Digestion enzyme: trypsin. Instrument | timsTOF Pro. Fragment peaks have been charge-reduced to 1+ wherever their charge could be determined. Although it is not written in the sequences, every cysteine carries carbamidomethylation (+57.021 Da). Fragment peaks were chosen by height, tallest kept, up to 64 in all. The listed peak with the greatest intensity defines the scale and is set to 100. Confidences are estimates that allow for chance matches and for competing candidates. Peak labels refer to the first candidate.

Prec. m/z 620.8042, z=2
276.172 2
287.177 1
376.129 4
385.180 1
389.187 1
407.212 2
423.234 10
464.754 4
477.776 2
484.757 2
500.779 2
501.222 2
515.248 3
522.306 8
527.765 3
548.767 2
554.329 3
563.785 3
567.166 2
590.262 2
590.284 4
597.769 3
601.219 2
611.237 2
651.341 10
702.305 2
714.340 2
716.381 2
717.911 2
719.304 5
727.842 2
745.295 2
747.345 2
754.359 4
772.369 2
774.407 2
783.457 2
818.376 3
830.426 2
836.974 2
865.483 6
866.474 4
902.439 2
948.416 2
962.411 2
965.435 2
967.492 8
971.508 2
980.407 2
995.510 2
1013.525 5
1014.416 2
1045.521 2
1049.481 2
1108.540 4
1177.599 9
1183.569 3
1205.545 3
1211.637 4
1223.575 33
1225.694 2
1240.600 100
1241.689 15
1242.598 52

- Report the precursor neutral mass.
  Using (m/z − 1.00728) × 2, the mass is 1239.594 Da.

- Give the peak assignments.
  276.172 y2 +TR, 423.234 y3 +F, 522.306 y4 +V, 651.341 y5 +E, 865.483 y6 +K(hib), 563.785 y8++ +NM(ox), 1183.569 y9 +G, 376.129 b4, 590.262 b5 +K(hib), 719.304 b6 +E, 818.376 b7 +V, 965.435 b8 +F, 1108.540 y8-H2O, 948.416 b8-NH3, 1049.481 b9-NH3, 1240.600 parent

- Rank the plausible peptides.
  GGNM(ox)K(hib)EVFTR
Certainty: 90%
Next best: -

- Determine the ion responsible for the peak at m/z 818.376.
  The annotation at m/z 818.376 is b7, which stands for the first 7 residues (GGNMKEV), charge 1+.